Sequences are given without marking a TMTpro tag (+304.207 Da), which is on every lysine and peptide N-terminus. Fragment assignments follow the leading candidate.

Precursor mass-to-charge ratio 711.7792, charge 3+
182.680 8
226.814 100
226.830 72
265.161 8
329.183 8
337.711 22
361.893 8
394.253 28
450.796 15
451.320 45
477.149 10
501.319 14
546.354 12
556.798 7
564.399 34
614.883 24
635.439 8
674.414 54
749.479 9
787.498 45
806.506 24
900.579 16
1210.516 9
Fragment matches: 451.320 -> y1, 564.399 -> y2, 635.439 -> y3, 749.479 -> y4, 806.506 -> y5, 546.354 -> b2, 674.414 -> b3, 787.498 -> b4, 900.579 -> b5, 501.319 -> y7-NH3 2+, 329.183 -> int(ITN)
Match: LQQIITNLVGNAIK (99%)
PTMs: only the fixed ones | Molecular formula: C84[13C]14H171N21[15N]4O26 | Monoisotopic mass: 2132.3178 Da | Mass error: -1.0 ppm | Intensity explained: 46% | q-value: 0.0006 | Observed mass: 2132.316 Da

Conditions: The protein sample was treated with trypsin for digestion. Mass spectrometer used: Orbitrap Fusion Lumos.